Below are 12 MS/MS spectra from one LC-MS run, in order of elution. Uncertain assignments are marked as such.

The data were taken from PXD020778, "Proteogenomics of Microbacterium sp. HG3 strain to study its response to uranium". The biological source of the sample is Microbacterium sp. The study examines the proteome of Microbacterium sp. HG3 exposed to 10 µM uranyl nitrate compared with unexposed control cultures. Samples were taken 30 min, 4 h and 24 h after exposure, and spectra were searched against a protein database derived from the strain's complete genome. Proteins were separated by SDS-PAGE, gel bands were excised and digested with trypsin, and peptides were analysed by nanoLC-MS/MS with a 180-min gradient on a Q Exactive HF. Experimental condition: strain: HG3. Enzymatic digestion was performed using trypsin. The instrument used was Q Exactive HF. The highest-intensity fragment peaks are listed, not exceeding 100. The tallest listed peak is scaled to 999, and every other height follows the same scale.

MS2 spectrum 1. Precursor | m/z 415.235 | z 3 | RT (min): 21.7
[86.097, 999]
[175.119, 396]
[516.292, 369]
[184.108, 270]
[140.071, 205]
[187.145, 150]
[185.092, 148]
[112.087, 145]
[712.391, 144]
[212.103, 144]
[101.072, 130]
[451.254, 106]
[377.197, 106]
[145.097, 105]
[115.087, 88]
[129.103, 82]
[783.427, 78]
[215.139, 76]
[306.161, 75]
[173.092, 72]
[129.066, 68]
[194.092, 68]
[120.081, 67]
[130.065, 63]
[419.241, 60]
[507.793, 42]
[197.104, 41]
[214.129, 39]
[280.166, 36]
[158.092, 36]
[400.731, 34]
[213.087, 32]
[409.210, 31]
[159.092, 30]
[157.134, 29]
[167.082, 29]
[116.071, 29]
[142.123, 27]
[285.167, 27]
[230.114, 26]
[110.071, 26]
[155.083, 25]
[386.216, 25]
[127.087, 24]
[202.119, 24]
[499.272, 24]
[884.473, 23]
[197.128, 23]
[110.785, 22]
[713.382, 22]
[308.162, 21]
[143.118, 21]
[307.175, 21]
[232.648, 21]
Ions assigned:
86.097 imm(L/I)
101.072 a1
112.087 imm(R-17)
120.081 imm(F)
129.066 AG internal
145.097 TA-28 internal
155.083 TA-18 internal
158.092 y1-17
173.092 TA internal
175.119 y1
187.145 TL-28 internal
197.128 TL-18 internal
202.119 a2
212.103 b2-18
213.087 b2-17
214.129 GR internal
215.139 TL internal
230.114 b2
285.167 AGR internal
386.216 TAGR internal
400.731 y7^2
419.241 y3
451.254 y8^2
499.272 y4-17
507.793 y9^2
516.292 y4
712.391 y6-17
783.427 y7-17
884.473 y8-17
Match: QTLTAGRPPFR (99%)
Modifications: none
Elemental formula: C55H90N18O15
Matched intensity: 69%
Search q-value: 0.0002
Precursor neutral mass: 1242.683 Da
Residues whose order the peaks leave open: Q1-T2, A5-R7, P9-F10

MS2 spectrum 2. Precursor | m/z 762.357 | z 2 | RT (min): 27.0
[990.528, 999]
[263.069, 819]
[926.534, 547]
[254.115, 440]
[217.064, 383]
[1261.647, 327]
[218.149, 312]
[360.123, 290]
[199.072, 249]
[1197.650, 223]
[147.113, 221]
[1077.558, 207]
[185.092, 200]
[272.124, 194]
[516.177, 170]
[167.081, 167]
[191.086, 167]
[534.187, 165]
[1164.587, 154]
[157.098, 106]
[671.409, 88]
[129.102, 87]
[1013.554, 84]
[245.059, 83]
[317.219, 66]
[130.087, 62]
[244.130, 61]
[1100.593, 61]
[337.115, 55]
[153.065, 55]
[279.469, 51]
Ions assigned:
129.102 y1-18
130.087 y1-17
147.113 y1
157.098 PS-28 internal
167.081 PS-18 internal
185.092 PS internal
199.072 b2-64
218.149 y2
245.059 b2-18
254.115 PSS-18 internal
263.069 b2
272.124 PSS internal
317.219 y3
360.123 b3
516.177 b5-18
534.187 b5
671.409 y7-64
926.534 y10-64
990.528 y10
1077.558 y11
1100.593 y12-64
1164.587 y12
1197.650 y13-64
1261.647 y13
Match: M(ox)DPSSPSAM(ox)ASLVAK (99%)
Modifications: oxidation on M1 and oxidation on M9
Elemental formula: C62H106N16O24S2
Matched intensity: 88%
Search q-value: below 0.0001
Precursor neutral mass: 1522.699 Da
Residues whose order the peaks leave open: M1-D2, P6-L12

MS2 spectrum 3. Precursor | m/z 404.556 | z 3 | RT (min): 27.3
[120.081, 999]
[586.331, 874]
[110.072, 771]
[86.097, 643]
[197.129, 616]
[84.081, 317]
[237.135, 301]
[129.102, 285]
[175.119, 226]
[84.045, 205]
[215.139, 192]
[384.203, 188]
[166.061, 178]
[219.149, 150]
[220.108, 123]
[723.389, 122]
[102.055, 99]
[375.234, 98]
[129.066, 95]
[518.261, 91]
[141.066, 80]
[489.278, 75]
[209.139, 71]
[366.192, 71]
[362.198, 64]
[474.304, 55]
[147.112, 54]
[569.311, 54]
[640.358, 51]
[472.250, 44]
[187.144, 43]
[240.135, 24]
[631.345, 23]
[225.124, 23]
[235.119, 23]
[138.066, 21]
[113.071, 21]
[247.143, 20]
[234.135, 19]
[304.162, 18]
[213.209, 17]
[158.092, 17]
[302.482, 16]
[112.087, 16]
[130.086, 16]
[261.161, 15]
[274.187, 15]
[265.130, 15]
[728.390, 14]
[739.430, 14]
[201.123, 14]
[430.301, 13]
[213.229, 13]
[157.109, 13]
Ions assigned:
84.045 imm(E-18)
86.097 imm(L/I)
102.055 a1
110.072 imm(H)
112.087 imm(R-17)
120.081 imm(F)
157.109 y1-18
158.092 y1-17
175.119 y1
201.123 TV internal
209.139 VH-28 internal
215.139 a2
219.149 FV-28 internal
225.124 b2-18
235.119 HP internal
237.135 VH internal
247.143 FV internal
261.161 LF internal
274.187 y2
362.198 b6^2
375.234 y3
384.203 FVH internal
472.250 y4-17
489.278 b4
569.311 y5-17
586.331 y5
723.389 b6
Match: ELFVHPNTVR (99%)
Modifications: none
Elemental formula: C55H86N16O15
Matched intensity: 70%
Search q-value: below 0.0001
Precursor neutral mass: 1210.646 Da
Residues whose order the peaks leave open: E1-V4

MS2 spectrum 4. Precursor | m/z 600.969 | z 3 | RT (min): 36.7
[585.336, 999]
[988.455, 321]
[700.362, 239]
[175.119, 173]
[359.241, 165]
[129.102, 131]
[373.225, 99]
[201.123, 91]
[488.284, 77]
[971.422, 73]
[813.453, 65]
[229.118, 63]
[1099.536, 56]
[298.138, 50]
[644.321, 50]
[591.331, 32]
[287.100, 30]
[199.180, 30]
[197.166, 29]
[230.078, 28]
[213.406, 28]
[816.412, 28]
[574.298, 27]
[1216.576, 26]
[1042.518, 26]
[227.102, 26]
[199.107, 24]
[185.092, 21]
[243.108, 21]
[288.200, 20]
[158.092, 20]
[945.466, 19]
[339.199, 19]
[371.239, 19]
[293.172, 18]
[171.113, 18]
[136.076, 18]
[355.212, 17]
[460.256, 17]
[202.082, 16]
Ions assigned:
158.092 y1-17
175.119 y1
199.107 PE-28 internal
201.123 LS internal
202.082 SN internal
227.102 PE internal
229.118 DI internal
230.078 GGD internal
243.108 NQ internal
287.100 GGGD internal
288.200 y2
293.172 y5^2
298.138 PEA internal
355.212 b3-18
359.241 y3
373.225 b3
460.256 b4
488.284 y4
574.298 b5
585.336 y5
700.362 y6
813.453 y7
816.412 b8
971.422 b10-17
988.455 b10
1042.518 y10
1099.536 y11
1216.576 b12
Match: KMLSNQGGGDIDPEALR (99%)
Modifications: none
Elemental formula: C74H125N23O27S
Matched intensity: 87%
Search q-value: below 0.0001
Precursor neutral mass: 1799.885 Da
Residues whose order the peaks leave open: K1-L3, G9-D10

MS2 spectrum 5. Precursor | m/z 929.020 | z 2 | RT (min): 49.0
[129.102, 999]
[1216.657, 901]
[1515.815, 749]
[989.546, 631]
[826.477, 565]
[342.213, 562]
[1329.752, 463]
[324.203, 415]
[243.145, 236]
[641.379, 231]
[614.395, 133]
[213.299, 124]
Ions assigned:
129.102 y1-18
243.145 b3
324.203 b4-18
342.213 b4
614.395 y5
641.379 b6
826.477 y7
989.546 y8
1216.657 y10
1329.752 y11
1515.815 y12
Match: GGKVWINIYPDRPLTK (90%)
Modifications: none
Elemental formula: C87H137N23O22
Matched intensity: 98%
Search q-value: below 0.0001
Precursor neutral mass: 1856.025 Da
Residues whose order the peaks leave open: G1-K3, N7-I8, P10-D11, R12-K16

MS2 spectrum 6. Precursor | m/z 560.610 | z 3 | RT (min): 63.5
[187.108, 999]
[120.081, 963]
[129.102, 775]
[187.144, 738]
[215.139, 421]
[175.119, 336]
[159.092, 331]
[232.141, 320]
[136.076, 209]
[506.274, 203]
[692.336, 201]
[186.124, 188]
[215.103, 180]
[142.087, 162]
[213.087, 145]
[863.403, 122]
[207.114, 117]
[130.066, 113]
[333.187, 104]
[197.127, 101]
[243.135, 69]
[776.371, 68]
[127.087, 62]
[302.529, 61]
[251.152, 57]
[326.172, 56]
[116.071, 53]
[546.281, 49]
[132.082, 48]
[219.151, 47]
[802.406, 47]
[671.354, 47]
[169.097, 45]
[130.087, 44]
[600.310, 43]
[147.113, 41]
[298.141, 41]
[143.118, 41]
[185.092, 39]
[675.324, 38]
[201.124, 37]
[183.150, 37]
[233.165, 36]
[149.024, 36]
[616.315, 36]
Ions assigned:
120.081 imm(F)
159.092 imm(W)
175.119 y1
506.274 y4
616.315 b6
692.336 y6
776.371 y14^2
802.406 b8
Match: KAPDGFVSWGEPSFR (90%)
Modifications: none
Elemental formula: C78H110N20O22
Matched intensity: 28%
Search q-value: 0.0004
Precursor neutral mass: 1678.808 Da
Residues whose order the peaks leave open: A2-F6, V7-S8, G10-E11, P12-F14

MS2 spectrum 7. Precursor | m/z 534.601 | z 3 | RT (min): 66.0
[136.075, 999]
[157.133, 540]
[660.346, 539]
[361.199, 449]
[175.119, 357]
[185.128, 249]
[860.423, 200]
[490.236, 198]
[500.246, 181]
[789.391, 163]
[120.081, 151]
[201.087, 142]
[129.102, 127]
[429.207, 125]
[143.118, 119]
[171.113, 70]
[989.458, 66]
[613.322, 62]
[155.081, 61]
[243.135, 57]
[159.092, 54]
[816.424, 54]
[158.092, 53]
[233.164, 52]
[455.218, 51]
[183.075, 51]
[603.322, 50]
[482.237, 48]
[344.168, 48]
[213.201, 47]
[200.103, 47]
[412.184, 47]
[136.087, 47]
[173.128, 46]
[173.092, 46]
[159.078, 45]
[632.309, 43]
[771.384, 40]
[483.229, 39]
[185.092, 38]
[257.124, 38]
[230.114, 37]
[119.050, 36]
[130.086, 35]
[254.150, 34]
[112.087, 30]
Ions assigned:
112.087 imm(R-17)
143.118 GL-28 internal
157.133 AI-28 internal
158.092 y1-17
159.078 b2
159.092 imm(W)
171.113 GL internal
173.092 EA-28 internal
175.119 y1
183.075 EA-18 internal
185.128 AI internal
200.103 AQ internal
201.087 EA internal
230.114 b3
243.135 IE internal
257.124 GAQ internal
344.168 y2-17
361.199 y2
412.184 b5-17
429.207 b5
482.237 b6-18
483.229 b6-17
490.236 y3
500.246 b6
603.322 y4
613.322 b7
660.346 y5
771.384 y6-18
789.391 y6
860.423 y7
989.458 y8
Match: TGAQAAIEAEGLEWR (99%)
Modifications: none
Elemental formula: C69H108N20O24
Matched intensity: 70%
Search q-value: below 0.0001
Precursor neutral mass: 1600.781 Da
Residues whose order the peaks leave open: T1-G2, Q4-A5

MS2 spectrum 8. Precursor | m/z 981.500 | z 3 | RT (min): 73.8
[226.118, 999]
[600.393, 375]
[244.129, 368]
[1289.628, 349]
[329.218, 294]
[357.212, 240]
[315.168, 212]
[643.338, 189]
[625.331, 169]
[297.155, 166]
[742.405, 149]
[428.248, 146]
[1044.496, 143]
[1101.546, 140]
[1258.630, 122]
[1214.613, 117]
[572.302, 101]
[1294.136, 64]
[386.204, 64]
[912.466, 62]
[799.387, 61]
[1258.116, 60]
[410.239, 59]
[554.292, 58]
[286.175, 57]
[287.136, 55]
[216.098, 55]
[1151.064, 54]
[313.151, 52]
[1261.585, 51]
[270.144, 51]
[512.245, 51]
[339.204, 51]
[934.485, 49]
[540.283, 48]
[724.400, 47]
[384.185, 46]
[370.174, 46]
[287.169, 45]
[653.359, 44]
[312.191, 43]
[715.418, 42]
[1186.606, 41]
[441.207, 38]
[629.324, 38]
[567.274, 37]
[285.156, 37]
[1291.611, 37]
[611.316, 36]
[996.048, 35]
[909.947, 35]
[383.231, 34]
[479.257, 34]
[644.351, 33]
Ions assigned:
216.098 ASG internal
226.118 b3-18
244.129 b3
286.175 TAI internal
287.136 ASGA internal
315.168 SGAV internal
329.218 a4
339.204 b4-18
357.212 b4
410.239 b5-18
428.248 b5
554.292 b7-18
572.302 b7
600.393 y5
625.331 b8-18
643.338 b8
715.418 y6
724.400 b9-18
742.405 b9
909.947 y16^2
1044.496 y19^2
1214.613 y23^2
1258.116 y24^2
1289.628 y11
Match: ATAIASGAVIGPDTTLVDC(cam)EVGEDAVVRR (90%)
Modifications: carbamidomethylation on C19
Elemental formula: C123H208N36O45S
Matched intensity: 72%
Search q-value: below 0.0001
Precursor neutral mass: 2941.478 Da
Residues whose order the peaks leave open: A1-A3, G11-D13, T14-D18, C19-E23, A25-R29

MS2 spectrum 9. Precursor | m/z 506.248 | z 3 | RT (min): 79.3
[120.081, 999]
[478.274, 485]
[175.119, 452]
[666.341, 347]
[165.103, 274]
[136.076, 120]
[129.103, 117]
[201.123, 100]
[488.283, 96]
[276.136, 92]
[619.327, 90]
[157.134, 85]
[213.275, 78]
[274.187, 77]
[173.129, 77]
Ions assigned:
120.081 imm(F)
173.129 SL-28 internal
175.119 y1
201.123 SL internal
274.187 y2
276.136 b2
478.274 y4
666.341 y6
Match: FQSLVEM(ox)GMGFVR (90%)
Modifications: oxidation on M7
Elemental formula: C67H105N17O19S2
Matched intensity: 75%
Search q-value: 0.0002
Precursor neutral mass: 1515.722 Da
Residues whose order the peaks leave open: F1-Q2, S3-M7, G8-M9, G10-F11

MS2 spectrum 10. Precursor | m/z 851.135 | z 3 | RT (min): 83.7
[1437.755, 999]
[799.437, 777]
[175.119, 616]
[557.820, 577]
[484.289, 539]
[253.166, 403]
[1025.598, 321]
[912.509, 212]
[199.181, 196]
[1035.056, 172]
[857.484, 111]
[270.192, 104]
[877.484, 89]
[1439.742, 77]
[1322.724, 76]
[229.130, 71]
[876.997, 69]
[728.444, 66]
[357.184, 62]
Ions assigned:
175.119 y1
229.130 y2-17
253.166 b2-17
270.192 b2
357.184 y3-17
484.289 b4
557.820 y10^2
728.444 y7
799.437 b7
857.484 y8
876.997 y16^2
912.509 b8
1025.598 b9
1322.724 b12
1437.755 b13
Match: LRVDLSDLLPAEDTREAALVQAR (90%)
Modifications: none
Elemental formula: C109H187N33O37
Matched intensity: 90%
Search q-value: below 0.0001
Precursor neutral mass: 2550.383 Da
Residues whose order the peaks leave open: L1-R2, V3-D4, L5-D7, P10-E12, T14-R15, A17-A22

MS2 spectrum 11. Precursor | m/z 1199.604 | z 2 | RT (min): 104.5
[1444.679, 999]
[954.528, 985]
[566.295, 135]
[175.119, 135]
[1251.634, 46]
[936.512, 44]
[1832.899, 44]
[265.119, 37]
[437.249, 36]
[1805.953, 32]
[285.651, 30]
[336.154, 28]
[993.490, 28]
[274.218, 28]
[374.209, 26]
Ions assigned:
175.119 y1
437.249 y3
566.295 y4
936.512 b8-18
954.528 b8
1444.679 y12
1832.899 b16
Match: ERVELLVDPGSFVEFDEYVR (60%)
Precursor neutral mass: 2397.193 Da

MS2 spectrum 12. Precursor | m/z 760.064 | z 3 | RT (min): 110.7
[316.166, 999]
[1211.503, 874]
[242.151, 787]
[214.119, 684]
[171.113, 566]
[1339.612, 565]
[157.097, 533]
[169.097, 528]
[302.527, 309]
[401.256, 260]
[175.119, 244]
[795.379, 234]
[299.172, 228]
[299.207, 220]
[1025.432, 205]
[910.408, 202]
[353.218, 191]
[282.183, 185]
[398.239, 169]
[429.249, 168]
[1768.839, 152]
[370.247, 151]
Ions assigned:
157.097 b2
169.097 PA internal
171.113 GL internal
175.119 y1
214.119 b3
242.151 GLA internal
282.183 ALP internal
316.166 PAF internal
353.218 ALPA internal
370.247 a5
398.239 b5
429.249 LPAF internal
795.379 y6
910.408 y7
1025.432 y8
1211.503 y9
1339.612 y10
Match: GVGLALPAFIKWDDAEFC(cam)LR (90%)
Modifications: carbamidomethylation on C18
Elemental formula: C106H160N26O28S
Matched intensity: 86%
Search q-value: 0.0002
Precursor neutral mass: 2277.170 Da
Residues whose order the peaks leave open: G1-V2, L4-A5, L6-I10, A15-L19